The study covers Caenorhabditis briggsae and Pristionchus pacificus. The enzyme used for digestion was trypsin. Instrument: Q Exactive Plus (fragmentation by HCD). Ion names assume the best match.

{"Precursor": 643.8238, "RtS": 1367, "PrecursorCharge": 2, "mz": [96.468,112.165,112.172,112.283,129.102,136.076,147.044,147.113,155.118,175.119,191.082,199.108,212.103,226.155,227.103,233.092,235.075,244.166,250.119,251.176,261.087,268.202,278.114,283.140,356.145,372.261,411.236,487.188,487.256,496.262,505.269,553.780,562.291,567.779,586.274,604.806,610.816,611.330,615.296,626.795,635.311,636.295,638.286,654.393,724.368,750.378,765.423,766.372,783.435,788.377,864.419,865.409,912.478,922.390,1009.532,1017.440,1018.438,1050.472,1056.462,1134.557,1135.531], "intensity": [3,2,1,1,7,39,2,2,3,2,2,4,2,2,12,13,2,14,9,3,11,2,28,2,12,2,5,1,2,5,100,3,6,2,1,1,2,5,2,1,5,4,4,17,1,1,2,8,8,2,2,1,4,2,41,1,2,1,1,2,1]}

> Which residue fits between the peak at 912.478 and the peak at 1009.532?
Gap: 97.054 | Match: proline (P) | Residue mass: 97.053

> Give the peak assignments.
y1 +K 147.11
y2 +P 244.17
y3 +K 372.26
y6 +PNA 654.39
y7 +E 783.44
y8 +E 912.48
y9 +P 1009.53
y9^2 505.27
y10^2 +N 562.29
b2 +YN 278.11
y1-H2O 129.10
y2-H2O 226.16
y7-H2O 765.42
y9-H2O^2 496.26
y10-NH3^2 553.78
b2-NH3 261.09
a2 250.12
precursor-NH3^2 635.31
int(PE-CO) 199.11
int(NP) 212.10
int(PE) 227.10
int(PNA) 283.14
int(PEE) 356.15
int(PNAK) 411.24
imm(Y) 136.08

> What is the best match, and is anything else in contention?
YNPEEPNAKPK
Assignment confidence: 0.99
Lower-ranked matches: none found

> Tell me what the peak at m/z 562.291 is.
The ion at m/z 562.291 is y10^2, corresponding to the last 10 residues (NPEEPNAKPK), charge 2+.

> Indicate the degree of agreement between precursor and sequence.
With a calculated m/z of 643.8224, the error comes to +2.2 ppm.

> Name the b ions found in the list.
b2.

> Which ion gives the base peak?
That's y9^2 at m/z 505.269, in other words the last 9 residues (PEEPNAKPK), charge 2+.